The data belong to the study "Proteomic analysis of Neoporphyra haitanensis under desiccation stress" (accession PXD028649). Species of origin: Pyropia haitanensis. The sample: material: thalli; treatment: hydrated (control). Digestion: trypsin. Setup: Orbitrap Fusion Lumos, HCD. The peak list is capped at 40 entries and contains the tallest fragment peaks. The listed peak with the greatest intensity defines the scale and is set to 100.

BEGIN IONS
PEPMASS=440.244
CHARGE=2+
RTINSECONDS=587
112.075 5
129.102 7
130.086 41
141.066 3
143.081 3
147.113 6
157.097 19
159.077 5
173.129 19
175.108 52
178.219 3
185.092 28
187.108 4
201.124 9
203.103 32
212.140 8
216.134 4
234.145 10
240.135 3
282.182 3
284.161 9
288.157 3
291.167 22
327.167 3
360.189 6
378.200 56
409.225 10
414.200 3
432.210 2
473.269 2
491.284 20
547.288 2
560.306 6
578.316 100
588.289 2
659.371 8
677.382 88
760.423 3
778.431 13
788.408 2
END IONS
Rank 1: TTVSISGSK 99%
Mods: none
Chemical formula: C36H66N10O15
Monoisotopic mass: 878.4709 Da
Bond coverage: 8 of 8
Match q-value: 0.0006
Measured neutral mass: 878.473 Da
Stretches of unproven order: none
Annotation:
129.102	y1-H2O
130.086	y1-NH3
147.113	y1
173.129	int(TV-CO)
175.108	a2
185.092	b2-H2O
187.108	int(VS)
201.124	int(TV)
203.103	b2
216.134	y2-H2O
234.145	y2
284.161	b3-H2O
288.157	int(TVS)
291.167	y3
360.189	y4-H2O
378.200	y4
473.269	y5-H2O
491.284	y5
560.306	y6-H2O
578.316	y6
659.371	y7-H2O
677.382	y7
760.423	y8-H2O
778.431	y8